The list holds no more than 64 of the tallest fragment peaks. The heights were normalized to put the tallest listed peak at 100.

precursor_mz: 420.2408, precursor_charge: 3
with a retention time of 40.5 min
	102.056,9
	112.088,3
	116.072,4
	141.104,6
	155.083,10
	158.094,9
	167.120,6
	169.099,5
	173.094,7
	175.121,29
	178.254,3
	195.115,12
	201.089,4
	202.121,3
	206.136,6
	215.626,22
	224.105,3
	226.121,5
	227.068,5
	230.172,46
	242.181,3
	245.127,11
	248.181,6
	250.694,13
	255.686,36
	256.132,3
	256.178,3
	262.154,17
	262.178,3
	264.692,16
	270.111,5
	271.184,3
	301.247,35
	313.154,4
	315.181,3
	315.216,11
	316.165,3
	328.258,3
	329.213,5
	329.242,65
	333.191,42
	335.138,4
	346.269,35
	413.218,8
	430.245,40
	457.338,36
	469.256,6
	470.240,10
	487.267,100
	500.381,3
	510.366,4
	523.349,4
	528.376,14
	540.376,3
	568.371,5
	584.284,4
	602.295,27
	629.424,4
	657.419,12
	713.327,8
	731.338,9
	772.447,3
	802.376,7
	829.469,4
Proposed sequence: VK(tmt)AEDGPASR
Probability: 99%
Other contenders: none close
PTMs: a TMT 6/10/11-plex tag on K2
Monoisotopic mass: 1257.6880 Da
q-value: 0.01
Species: Desulfitobacterium hafniense
Annotation:
mz,ion
175.12,y1+
262.15,y2+
333.19,y3+
430.25,y4+
215.63,y4++
487.27,y5+
602.30,y6+
731.34,y7+
802.38,y8+
457.34,b2+
528.38,b3+
264.69,b3++
657.42,b4+
329.21,b4++
772.45,b5+
829.47,b6+
158.09,y1-NH3+
245.13,y2-NH3+
315.18,y3-H2O+
316.17,y3-NH3+
413.22,y4-NH3+
469.26,y5-H2O+
470.24,y5-NH3+
584.28,y6-H2O+
713.33,y7-H2O+
510.37,b3-H2O+
255.69,b3-H2O++
256.18,b3-NH3++
500.38,a3+
629.42,a4+
141.10,int. PA-CO
155.08,int. GP
169.10,int. PA
173.09,int. AE-CO
201.09,int. AE
226.12,int. GPA
256.13,int. PAS
270.11,int. DGP
313.15,int. GPAS
102.06,imm E
112.09,imm R-NH3
230.17,tag ion

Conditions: The biological source of the sample is Desulfitobacterium hafniense DCB-2. The sample was digested using trypsin. For these measurements the instrument was Orbitrap Fusion Lumos and fragmentation was done by HCD.